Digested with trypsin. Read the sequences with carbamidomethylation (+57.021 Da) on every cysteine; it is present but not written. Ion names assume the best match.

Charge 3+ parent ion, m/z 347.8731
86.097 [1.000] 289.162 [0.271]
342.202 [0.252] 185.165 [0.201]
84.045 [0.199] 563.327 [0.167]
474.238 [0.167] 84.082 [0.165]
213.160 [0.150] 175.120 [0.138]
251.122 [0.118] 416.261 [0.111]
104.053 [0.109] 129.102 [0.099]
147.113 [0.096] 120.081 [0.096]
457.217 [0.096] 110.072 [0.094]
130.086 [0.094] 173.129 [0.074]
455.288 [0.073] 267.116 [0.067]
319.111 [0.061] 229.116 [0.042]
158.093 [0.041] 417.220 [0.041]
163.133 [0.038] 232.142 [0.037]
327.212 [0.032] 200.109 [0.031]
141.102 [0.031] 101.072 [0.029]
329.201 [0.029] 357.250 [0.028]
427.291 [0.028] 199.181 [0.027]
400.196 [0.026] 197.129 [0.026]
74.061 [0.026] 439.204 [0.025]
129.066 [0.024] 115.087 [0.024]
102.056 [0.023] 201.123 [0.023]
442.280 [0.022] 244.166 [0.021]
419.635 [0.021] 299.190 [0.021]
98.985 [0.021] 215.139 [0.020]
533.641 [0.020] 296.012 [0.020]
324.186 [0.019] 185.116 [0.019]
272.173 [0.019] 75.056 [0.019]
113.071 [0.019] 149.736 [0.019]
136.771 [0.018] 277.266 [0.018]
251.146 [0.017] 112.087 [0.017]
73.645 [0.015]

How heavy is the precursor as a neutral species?
M = (m/z − 1.00728) × 3 = 1040.597 Da.

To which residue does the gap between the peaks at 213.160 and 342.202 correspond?
The separation is 129.042, consistent with glutamate (E) at residue mass 129.043.

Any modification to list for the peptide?
No, nothing to report.

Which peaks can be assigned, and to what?
175.12	y1 +R
232.14	y2 +G
289.16	y3 +G
417.22	y4 +Q
474.24	y5 +G
213.16	b2 +IV
342.20	b3 +E
455.29	b4 +I
158.09	y1-NH3
400.20	y4-NH3
457.22	y5-NH3
185.17	a2
427.29	a4
201.12	internal-VE-CO
229.12	internal-VE
84.05	Imm-E-H2O
86.10	Imm-L/I
101.07	Imm-Q
102.06	Imm-E
112.09	Imm-R-NH3

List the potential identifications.
IVEIIGQGGR, 0.99

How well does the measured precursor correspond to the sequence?
Theoretical m/z 347.8732; mass error -0.4 ppm.

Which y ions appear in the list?
y1, y2, y3, y4 and y5.